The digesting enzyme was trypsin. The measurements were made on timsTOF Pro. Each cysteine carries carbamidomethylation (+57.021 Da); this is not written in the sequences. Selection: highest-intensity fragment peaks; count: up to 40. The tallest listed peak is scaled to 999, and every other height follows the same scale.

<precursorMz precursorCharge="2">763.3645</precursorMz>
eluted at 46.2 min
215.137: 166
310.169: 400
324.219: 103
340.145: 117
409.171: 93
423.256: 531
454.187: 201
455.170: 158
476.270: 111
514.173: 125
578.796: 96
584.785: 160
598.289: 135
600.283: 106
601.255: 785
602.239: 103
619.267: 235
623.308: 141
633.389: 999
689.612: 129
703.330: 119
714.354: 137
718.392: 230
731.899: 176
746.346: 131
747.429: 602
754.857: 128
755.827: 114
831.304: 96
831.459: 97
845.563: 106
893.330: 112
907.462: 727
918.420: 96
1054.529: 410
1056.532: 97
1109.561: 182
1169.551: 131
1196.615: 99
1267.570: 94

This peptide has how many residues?
12 residues.

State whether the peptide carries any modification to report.
No, nothing to report.

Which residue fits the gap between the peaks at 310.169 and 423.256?
The peaks are 113.087 apart, matching leucine or isoleucine (L/I) with residue mass 113.084.

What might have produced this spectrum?
ELDNFCNPIIYK
Confidence: secure

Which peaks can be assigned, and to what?
633.389	y5
601.255	b5-H2O
907.462	y7
747.429	y6
423.256	y3
1054.529	y8
310.169	y2
619.267	b5
454.187	b4-H2O
215.137	a2
584.785	y9(2+)
455.170	b4-NH3
754.857	p-NH3(2+)
340.145	b3-H2O
893.330	b7
602.239	b5-NH3

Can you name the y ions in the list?
y2, y3, y5, y6, y7, y8 and y9.

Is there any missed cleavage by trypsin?
Count: 0.

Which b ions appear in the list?
b5 and b7.